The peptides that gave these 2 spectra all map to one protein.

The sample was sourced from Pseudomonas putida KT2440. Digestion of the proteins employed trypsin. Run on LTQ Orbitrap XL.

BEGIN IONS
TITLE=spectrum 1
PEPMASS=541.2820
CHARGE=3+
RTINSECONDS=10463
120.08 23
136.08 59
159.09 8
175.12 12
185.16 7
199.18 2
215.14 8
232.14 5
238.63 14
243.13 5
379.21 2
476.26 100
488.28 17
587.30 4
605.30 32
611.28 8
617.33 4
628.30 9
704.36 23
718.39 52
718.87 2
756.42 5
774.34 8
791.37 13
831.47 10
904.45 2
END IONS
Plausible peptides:
* QNLSQGYILEPFGR, 99%
Peaks accounted for:
| m/z | ion |
|---|---|
| 120.08 | imm(F) |
| 136.08 | imm(Y) |
| 175.12 | y1 |
| 215.14 | int LE-CO |
| 232.14 | y2 |
| 238.63 | y4²⁺ |
| 243.13 | int LE |
| 379.21 | y3 |
| 476.26 | y4 |
| 587.30 | y5-H2O |
| 605.30 | y5 |
| 611.28 | b6-NH3 |
| 628.30 | b6 |
| 718.39 | y6 |
| 774.34 | b7-NH3 |
| 791.37 | b7 |
| 831.47 | y7 |
| 904.45 | b8 |

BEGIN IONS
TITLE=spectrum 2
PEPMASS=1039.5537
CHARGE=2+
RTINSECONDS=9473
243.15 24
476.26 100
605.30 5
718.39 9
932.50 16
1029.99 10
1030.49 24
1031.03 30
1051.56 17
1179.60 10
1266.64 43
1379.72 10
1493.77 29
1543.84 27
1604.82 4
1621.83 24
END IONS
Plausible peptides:
* TINKQNLSQGYILEPFGR, 99%
Peaks accounted for:
| m/z | ion |
|---|---|
| 243.15 | int NK |
| 476.26 | y4 |
| 605.30 | y5 |
| 718.39 | y6 |
| 932.50 | y16²⁺ |
| 1031.03 | parent-NH3²⁺ |
| 1051.56 | y9 |
| 1179.60 | y10 |
| 1266.64 | y11 |
| 1379.72 | y12 |
| 1493.77 | y13 |
| 1604.82 | y14-NH3 |
| 1621.83 | y14 |

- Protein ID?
  Alginate biosynthesis protein AlgA (PP_1776, Q88M00).

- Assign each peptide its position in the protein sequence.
  TINKQNLSQGYILEPFGR (72-89), QNLSQGYILEPFGR (76-89).

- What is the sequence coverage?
  18 of its 480 residues (4%).